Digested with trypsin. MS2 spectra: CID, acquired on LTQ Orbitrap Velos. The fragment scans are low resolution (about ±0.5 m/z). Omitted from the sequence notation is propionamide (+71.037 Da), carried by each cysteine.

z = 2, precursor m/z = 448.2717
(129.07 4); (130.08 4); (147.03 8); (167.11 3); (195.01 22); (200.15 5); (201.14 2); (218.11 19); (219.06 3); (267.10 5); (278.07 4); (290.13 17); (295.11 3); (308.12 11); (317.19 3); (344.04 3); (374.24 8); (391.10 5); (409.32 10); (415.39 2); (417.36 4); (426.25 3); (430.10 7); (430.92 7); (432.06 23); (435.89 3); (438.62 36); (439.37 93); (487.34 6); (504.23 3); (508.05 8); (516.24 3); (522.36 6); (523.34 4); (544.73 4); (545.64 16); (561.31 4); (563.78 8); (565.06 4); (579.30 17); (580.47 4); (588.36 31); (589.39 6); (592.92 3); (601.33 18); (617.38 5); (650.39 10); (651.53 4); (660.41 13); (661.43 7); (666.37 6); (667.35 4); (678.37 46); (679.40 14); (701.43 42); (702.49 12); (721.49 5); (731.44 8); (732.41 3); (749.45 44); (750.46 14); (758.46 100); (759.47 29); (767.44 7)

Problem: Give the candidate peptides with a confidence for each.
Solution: HGLTLGVAK - 99%

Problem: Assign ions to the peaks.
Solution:
147.03 → y1
218.11 → y2
317.19 → y3
374.24 → y4
487.34 → y5
588.36 → y6
701.43 → y7
758.46 → y8
195.01 → b2
308.12 → b3
409.32 → b4
522.36 → b5
579.30 → b6
678.37 → b7
749.45 → b8
129.07 → y1-H2O
200.15 → y2-H2O
290.13 → b3-H2O
391.10 → b4-H2O
504.23 → b5-H2O
561.31 → b6-H2O
660.41 → b7-H2O
731.44 → b8-H2O
167.11 → a2
650.39 → a7
439.37 → parent-H2O^2
580.47 → b6 iso1
589.39 → y6 iso1
661.43 → b7-H2O iso1
679.40 → b7 iso1
702.49 → y7 iso1
732.41 → b8-H2O iso1
750.46 → b8 iso1
759.47 → y8 iso1

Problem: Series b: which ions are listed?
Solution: b2, b3, b4, b5, b6, b7 and b8.

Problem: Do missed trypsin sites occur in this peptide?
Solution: No site was missed.

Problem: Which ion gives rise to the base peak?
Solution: Identity of m/z 758.46: y8 - the last 8 residues (GLTLGVAK), charge 1+.

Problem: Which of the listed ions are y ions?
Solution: y1, y2, y3, y4, y5, y6, y7 and y8.